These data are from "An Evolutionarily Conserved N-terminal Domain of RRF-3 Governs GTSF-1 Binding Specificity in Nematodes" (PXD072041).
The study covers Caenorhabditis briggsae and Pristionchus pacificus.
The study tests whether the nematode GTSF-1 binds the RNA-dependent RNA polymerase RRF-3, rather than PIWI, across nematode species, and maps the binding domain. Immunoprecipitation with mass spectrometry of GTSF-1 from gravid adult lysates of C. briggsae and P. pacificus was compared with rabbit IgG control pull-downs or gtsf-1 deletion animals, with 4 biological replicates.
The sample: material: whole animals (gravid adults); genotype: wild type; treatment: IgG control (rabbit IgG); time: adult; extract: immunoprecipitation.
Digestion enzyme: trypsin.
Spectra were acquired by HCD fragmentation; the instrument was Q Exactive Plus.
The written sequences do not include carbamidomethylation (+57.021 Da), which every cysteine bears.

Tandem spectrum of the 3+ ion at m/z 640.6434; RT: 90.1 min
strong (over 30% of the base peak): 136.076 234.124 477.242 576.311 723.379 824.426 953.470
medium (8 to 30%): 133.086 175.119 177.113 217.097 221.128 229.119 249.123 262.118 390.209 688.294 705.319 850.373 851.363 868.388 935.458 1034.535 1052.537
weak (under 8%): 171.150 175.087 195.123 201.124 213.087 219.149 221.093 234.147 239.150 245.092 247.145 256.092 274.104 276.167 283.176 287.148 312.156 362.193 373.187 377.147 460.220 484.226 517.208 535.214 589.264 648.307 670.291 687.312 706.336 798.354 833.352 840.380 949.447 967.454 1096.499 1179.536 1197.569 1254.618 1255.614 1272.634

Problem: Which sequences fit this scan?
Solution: NFDGTLGYVETFVSNTR, probability 99%

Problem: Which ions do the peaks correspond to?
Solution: 576.31 y5+, 477.24 y4+, 824.43 y7+, 953.47 y8+, 136.08 immonium Y, 723.38 y6+, 234.12 a2+, 262.12 b2+, 390.21 y3+, 851.36 b8-NH3+, 688.29 b7-NH3+, 1052.54 y9+, 229.12 int(VE), 935.46 y8-H2O+, 850.37 b8-H2O+, 705.32 b7+, 221.13 int(TF-CO), 868.39 b8+, 175.12 y1+, 1034.54 y9-H2O+, 249.12 int(TF), 1272.63 y11+, 219.15 int(FV-CO), 274.10 int(DGT), 1179.54 b11-H2O+, 967.45 b9+, 201.12 int(VE-CO), 276.17 y2+, 1096.50 b10+, 517.21 b5-H2O+, 245.09 b2-NH3+, 377.15 b3+, 687.31 b7-H2O+, 535.21 b5+, 460.22 y4-NH3+, 1255.61 y11-H2O+ isotope, 949.45 b9-H2O+, 247.15 int(FV), 1254.62 y11-H2O+, 373.19 y3-NH3+, 221.09 int(GY), 256.09 int(DGT-H2O), 362.19 y6++

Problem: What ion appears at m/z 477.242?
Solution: It is y4+ at m/z 477.242: the last 4 residues (SNTR), charge 1+.